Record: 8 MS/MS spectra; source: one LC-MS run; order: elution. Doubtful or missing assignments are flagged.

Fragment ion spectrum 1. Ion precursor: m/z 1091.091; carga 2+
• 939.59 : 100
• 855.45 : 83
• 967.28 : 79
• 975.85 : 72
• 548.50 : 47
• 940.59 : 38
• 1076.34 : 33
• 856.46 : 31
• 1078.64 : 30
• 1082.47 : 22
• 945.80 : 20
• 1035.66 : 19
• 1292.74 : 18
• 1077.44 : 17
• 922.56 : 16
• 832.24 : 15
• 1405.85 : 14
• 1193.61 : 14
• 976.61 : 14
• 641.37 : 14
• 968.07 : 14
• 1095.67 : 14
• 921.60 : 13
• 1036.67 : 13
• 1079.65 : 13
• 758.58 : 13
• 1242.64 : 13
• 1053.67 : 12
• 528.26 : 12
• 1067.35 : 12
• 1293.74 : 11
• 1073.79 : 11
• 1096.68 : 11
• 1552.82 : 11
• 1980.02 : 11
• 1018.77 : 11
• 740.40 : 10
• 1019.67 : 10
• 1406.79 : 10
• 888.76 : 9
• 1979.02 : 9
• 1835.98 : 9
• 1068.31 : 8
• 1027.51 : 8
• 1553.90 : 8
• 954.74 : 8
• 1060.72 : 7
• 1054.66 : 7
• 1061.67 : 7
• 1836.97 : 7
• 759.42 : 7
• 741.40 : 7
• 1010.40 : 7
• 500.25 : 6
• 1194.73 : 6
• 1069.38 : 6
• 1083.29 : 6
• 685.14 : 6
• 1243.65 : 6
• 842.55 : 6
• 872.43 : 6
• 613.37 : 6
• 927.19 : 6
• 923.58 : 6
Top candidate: (cam)-SSPPWFIVDRPFLFFIR
Match confidence: fair
Peak assignments:
m/z 548.50: y8++
m/z 842.55: y6
m/z 872.43: b7
m/z 921.60: y7-H2O
m/z 922.56: y7-NH3
m/z 923.58: y7-NH3 13C
m/z 927.19: y14++
m/z 939.59: y7
m/z 940.59: y7 13C
m/z 975.85: y15++
m/z 1078.64: y8-NH3
m/z 1079.65: y8-NH3 13C
m/z 1095.67: y8
m/z 1096.68: y8 13C
m/z 1193.61: y9-NH3
m/z 1194.73: y9-NH3 13C
m/z 1242.64: b10
m/z 1243.65: b10 13C
m/z 1292.74: y10-NH3
m/z 1293.74: y10-NH3 13C
m/z 1405.85: y11-NH3
m/z 1406.79: y11-NH3 13C
m/z 1552.82: y12-NH3
m/z 1553.90: y12-NH3 13C
m/z 1835.98: y14-NH3
m/z 1836.97: y14-NH3 13C
m/z 1979.02: a16

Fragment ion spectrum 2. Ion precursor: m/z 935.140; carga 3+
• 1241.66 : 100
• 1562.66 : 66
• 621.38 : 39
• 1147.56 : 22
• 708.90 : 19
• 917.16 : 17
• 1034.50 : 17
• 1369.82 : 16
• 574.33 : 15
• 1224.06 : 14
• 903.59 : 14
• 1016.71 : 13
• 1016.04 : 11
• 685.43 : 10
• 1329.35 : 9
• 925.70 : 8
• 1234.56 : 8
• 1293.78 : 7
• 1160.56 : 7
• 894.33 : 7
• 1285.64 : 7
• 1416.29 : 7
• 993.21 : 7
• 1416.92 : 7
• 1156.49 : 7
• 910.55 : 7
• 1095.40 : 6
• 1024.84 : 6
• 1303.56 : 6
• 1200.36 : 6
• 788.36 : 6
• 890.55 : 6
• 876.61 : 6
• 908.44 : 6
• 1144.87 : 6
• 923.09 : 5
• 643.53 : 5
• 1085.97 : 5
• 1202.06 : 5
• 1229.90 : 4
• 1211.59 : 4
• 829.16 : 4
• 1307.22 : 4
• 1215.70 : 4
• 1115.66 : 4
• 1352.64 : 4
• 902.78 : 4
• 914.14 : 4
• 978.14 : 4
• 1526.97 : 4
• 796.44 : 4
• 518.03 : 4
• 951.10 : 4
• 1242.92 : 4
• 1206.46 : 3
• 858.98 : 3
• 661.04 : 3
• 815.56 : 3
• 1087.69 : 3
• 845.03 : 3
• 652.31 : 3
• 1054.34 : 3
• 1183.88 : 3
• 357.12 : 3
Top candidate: (cam)-WLYLSENALSSLQPGALDDVENLAK
Match confidence: fair
Peak assignments:
m/z 357.12: b2
m/z 574.33: y5
m/z 621.38: y12++
m/z 685.43: y13++
m/z 708.90: b12-H2O++
m/z 788.36: y7
m/z 829.16: y16++
m/z 858.98: b15++
m/z 903.59: y8
m/z 951.10: b17++
m/z 978.14: y19++
m/z 1016.71: y9
m/z 1034.50: b8
m/z 1085.97: y21++
m/z 1087.69: y10
m/z 1115.66: b20++
m/z 1147.56: b9
m/z 1224.06: y23++
m/z 1234.56: b10
m/z 1241.66: y12
m/z 1303.56: b11-H2O
m/z 1329.35: b24++
m/z 1369.82: y13
m/z 1562.66: b13

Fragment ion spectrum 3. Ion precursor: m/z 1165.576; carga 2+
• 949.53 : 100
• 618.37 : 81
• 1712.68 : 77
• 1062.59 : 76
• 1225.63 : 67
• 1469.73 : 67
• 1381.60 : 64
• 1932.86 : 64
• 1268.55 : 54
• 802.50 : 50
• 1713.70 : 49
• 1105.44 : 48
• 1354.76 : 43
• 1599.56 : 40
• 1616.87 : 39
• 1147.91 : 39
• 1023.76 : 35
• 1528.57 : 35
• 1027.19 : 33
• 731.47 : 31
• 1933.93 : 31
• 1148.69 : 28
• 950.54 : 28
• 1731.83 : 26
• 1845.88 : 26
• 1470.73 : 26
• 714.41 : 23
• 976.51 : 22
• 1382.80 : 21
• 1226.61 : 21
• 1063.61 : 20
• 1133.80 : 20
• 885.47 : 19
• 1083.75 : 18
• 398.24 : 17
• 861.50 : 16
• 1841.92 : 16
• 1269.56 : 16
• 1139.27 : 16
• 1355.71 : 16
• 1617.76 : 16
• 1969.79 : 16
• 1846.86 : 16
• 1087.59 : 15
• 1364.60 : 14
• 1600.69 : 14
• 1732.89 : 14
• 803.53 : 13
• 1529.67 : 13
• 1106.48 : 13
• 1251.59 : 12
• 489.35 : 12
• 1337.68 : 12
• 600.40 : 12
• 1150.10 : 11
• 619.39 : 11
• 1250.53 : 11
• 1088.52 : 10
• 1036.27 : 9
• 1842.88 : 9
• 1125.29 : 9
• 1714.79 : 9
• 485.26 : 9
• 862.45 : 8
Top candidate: (cam)-VQLSNDFDEYIM(ox)AIEQTIK
Match confidence: speculative
Peak assignments:
m/z 398.24: b3
m/z 485.26: b4
m/z 489.35: y4
m/z 600.40: y5-H2O
m/z 618.37: y5
m/z 619.39: y5 13C
m/z 714.41: b6 or y6-NH3
m/z 731.47: y6
m/z 802.50: y7
m/z 803.53: y7 13C
m/z 861.50: b7
m/z 862.45: b7 13C
m/z 949.53: y8
m/z 950.54: y8 13C
m/z 976.51: b8
m/z 1023.76: y17++
m/z 1062.59: y9
m/z 1063.61: y9 13C
m/z 1087.59: y18++ or b9-H2O
m/z 1105.44: b9
m/z 1106.48: b9 13C
m/z 1225.63: y10
m/z 1226.61: y10 13C
m/z 1250.53: b10-H2O
m/z 1251.59: b10-NH3
m/z 1268.55: b10
m/z 1269.56: b10 13C
m/z 1337.68: y11-NH3
m/z 1354.76: y11
m/z 1355.71: y11 13C
m/z 1364.60: b11-NH3
m/z 1381.60: b11
m/z 1382.80: b11 13C
m/z 1469.73: y12
m/z 1470.73: y12 13C
m/z 1528.57: b12
m/z 1529.67: b12 13C
m/z 1599.56: b13
m/z 1600.69: b13 13C
m/z 1616.87: y13
m/z 1617.76: y13 13C
m/z 1712.68: b14
m/z 1713.70: b14 13C
m/z 1731.83: y14
m/z 1732.89: y14 13C
m/z 1841.92: b15
m/z 1842.88: b15 13C
m/z 1845.88: y15
m/z 1846.86: y15 13C
m/z 1932.86: y16
m/z 1933.93: y16 13C
m/z 1969.79: b16

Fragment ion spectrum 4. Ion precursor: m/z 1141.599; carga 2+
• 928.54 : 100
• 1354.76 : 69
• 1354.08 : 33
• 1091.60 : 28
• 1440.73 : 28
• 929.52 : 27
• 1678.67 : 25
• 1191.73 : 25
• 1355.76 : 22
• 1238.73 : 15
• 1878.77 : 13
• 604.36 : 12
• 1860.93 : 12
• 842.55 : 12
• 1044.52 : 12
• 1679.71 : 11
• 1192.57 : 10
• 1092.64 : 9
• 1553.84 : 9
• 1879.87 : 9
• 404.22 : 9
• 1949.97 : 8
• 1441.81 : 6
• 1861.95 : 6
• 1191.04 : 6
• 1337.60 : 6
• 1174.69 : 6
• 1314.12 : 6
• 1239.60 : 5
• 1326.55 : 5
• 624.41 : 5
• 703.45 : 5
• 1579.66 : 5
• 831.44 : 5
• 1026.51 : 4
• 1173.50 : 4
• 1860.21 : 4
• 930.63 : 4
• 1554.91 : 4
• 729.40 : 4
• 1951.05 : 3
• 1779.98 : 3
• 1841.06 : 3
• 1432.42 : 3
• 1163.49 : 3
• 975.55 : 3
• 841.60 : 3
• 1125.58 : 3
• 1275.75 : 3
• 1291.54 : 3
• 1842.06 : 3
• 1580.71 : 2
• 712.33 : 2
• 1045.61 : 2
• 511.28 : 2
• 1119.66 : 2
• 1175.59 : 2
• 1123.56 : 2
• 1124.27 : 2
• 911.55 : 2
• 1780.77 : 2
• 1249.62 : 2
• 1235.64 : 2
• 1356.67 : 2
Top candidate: (cam)-ATLVC(pam)LISDFYPGAVTVAWK
Match confidence: fair
Peak assignments:
m/z 404.22: y3
m/z 604.36: y5
m/z 703.45: y6
m/z 729.40: b6
m/z 831.44: y8
m/z 842.55: b7
m/z 928.54: y9
m/z 929.52: b8
m/z 930.63: b8 13C
m/z 1026.51: b9-H2O
m/z 1044.52: b9
m/z 1045.61: b9 13C
m/z 1091.60: y10
m/z 1092.64: y10 13C
m/z 1191.73: b10
m/z 1192.57: b10 13C
m/z 1238.73: y11
m/z 1239.60: y11 13C
m/z 1354.76: b11
m/z 1355.76: b11 13C
m/z 1440.73: y13
m/z 1441.81: y13 13C
m/z 1553.84: y14
m/z 1554.91: y14 13C
m/z 1579.66: b14
m/z 1580.71: b14 13C
m/z 1678.67: b15
m/z 1679.71: b15 13C
m/z 1779.98: b16
m/z 1841.06: y16
m/z 1842.06: y16 13C
m/z 1860.93: b17-H2O
m/z 1949.97: b18
m/z 1951.05: b18 13C

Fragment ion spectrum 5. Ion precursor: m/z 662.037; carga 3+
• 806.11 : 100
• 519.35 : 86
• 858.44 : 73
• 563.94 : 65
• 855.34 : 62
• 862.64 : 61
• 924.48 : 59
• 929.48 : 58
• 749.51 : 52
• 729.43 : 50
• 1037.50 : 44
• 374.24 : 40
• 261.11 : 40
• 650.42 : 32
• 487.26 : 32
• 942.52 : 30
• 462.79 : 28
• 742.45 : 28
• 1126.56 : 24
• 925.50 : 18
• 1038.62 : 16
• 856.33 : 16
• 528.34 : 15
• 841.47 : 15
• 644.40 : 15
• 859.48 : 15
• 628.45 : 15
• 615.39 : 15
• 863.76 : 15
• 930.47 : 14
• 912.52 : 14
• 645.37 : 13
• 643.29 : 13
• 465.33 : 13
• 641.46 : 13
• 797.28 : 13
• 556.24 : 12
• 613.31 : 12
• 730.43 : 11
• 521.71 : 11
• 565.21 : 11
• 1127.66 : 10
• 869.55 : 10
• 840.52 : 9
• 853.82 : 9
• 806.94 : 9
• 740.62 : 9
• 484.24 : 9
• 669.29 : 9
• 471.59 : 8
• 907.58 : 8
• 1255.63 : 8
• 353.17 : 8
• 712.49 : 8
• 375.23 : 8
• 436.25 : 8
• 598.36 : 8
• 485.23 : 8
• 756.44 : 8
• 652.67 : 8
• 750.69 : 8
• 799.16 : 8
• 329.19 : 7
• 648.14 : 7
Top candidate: DKKDETLVWEALVKPGR
Match confidence: fair
Peak assignments:
m/z 329.19: y3
m/z 465.33: b8++
m/z 487.26: b4
m/z 528.34: y9++
m/z 556.24: y5
m/z 598.36: b5-H2O
m/z 669.29: y6
m/z 740.62: y7
m/z 749.51: y13++
m/z 869.55: y8
m/z 929.48: b8
m/z 930.47: b8 13C

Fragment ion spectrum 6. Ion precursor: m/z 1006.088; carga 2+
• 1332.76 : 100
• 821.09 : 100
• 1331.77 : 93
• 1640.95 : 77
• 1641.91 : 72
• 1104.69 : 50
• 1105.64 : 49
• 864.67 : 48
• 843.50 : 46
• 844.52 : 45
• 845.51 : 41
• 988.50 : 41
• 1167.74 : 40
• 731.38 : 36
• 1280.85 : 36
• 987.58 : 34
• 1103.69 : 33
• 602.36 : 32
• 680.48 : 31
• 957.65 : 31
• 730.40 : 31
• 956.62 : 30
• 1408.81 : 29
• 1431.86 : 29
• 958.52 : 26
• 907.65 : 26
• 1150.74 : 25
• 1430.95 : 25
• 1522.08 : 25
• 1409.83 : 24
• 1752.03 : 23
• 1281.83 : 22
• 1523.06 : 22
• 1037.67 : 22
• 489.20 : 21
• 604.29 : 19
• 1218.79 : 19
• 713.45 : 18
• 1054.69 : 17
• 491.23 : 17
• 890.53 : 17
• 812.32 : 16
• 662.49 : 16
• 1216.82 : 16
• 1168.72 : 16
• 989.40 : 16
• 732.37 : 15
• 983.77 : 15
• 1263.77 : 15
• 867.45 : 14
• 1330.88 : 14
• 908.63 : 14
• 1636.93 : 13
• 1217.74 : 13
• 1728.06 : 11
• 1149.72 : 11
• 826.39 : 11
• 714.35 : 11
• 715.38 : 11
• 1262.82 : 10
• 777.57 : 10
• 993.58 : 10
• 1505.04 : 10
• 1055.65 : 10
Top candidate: GLLSPLVNLFILQ(deam)LNNNK
Match confidence: good
Stretches of unproven order: G1-L3, P5-L6, N16-K18
Peak assignments:
m/z 489.20: y4
m/z 602.36: y5
m/z 662.49: b7-H2O
m/z 680.48: b7
m/z 713.45: y6-H2O
m/z 731.38: y6
m/z 732.37: y6 13C
m/z 777.57: b8-NH3
m/z 821.09: y14++
m/z 826.39: y7-H2O
m/z 844.52: y7
m/z 864.67: y15++
m/z 890.53: b9-NH3
m/z 907.65: b9
m/z 908.63: b9 13C
m/z 957.65: y8
m/z 1037.67: b10-NH3
m/z 1054.69: b10
m/z 1055.65: b10 13C
m/z 1104.69: y9
m/z 1149.72: b11-H2O
m/z 1150.74: b11-NH3
m/z 1167.74: b11
m/z 1168.72: b11 13C
m/z 1217.74: y10
m/z 1262.82: b12-H2O
m/z 1263.77: b12-NH3
m/z 1280.85: b12
m/z 1281.83: b12 13C
m/z 1331.77: y11
m/z 1430.95: y12
m/z 1505.04: b14-H2O
m/z 1636.93: b15
m/z 1640.95: y14
m/z 1641.91: y14 13C
m/z 1728.06: y15

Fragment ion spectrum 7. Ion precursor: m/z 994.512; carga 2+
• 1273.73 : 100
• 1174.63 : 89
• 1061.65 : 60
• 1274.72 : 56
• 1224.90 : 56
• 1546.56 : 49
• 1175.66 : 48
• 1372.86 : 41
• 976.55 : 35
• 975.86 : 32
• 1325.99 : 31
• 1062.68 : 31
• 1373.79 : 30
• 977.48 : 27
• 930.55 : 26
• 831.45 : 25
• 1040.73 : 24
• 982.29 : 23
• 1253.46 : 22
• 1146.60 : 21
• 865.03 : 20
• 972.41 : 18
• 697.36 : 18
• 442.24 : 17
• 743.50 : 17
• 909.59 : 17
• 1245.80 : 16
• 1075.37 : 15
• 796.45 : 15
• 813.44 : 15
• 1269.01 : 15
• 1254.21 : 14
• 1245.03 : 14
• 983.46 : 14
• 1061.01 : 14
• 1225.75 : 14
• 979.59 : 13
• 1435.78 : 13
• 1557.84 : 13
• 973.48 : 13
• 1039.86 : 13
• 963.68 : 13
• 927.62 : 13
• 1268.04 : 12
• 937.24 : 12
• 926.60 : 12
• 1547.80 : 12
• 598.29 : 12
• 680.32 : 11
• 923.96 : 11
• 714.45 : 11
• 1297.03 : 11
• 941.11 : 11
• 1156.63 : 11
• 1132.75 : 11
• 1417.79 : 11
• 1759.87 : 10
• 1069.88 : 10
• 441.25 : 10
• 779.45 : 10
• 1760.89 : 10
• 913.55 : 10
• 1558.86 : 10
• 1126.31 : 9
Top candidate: NLDSNAVVIMVNYIFFK via the M+1 peak
Match confidence: fair
Runners-up: N(deam)LDSNAVVIMVNYIFFK (speculative)
Peak assignments (top candidate):
m/z 441.25: y3
m/z 598.29: b6-NH3
m/z 697.36: b7-NH3
m/z 714.45: b7
m/z 779.45: y13++
m/z 796.45: b8-NH3
m/z 813.44: b8
m/z 831.45: y6
m/z 909.59: b9-NH3
m/z 913.55: y7-NH3
m/z 926.60: b9
m/z 930.55: y7
m/z 937.24: y16++
m/z 1061.65: y8
m/z 1062.68: y8 13C
m/z 1156.63: b11
m/z 1174.63: y9
m/z 1175.66: y9 13C
m/z 1273.73: y10
m/z 1274.72: y10 13C
m/z 1372.86: y11
m/z 1373.79: y11 13C
m/z 1557.84: y13
m/z 1558.86: y13 13C
m/z 1759.87: y15
m/z 1760.89: y15 13C

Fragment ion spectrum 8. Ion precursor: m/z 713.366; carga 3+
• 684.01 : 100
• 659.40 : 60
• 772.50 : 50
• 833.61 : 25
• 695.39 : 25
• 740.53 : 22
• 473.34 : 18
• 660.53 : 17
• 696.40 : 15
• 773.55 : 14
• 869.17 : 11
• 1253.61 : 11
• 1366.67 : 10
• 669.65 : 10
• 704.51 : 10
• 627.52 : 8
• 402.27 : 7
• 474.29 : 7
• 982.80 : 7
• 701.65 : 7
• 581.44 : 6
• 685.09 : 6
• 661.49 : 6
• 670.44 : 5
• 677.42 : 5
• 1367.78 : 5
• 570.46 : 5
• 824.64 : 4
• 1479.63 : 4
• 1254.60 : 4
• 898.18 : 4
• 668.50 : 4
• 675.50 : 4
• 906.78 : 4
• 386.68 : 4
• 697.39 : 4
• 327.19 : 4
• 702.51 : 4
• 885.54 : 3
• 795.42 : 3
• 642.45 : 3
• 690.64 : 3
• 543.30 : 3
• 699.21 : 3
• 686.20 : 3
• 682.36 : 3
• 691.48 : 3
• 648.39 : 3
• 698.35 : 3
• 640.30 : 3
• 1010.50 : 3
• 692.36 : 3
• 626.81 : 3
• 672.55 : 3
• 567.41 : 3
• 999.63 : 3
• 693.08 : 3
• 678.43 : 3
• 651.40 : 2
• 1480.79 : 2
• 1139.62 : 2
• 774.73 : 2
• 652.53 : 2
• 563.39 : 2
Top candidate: (cam)-LGVFC(pam)FSQENIIWANLR
Match confidence: fair
Peak assignments:
m/z 327.19: b3
m/z 402.27: y3
m/z 473.34: y4
m/z 570.46: b9++
m/z 627.52: b10++
m/z 642.45: y5-NH3
m/z 648.39: b5
m/z 659.40: y5
m/z 660.53: y5 13C
m/z 672.55: y11++
m/z 684.01: b11++
m/z 740.53: b12++
m/z 772.50: y6
m/z 773.55: y6 13C
m/z 795.42: b6
m/z 833.61: b13++
m/z 869.17: b14++
m/z 885.54: y7
m/z 999.63: y8
m/z 1010.50: b8
m/z 1139.62: b9
m/z 1253.61: b10
m/z 1254.60: b10 13C
m/z 1366.67: b11
m/z 1367.78: b11 13C

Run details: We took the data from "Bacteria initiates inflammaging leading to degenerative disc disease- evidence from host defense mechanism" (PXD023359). The sample analysed here came from Homo sapiens. Sample conditions: clinical group: degenerated disc. Proteolysis was carried out with trypsin. Setup: LTQ Orbitrap Velos, CID. Fragments were measured at unit resolution, so match them within 0.5 m/z.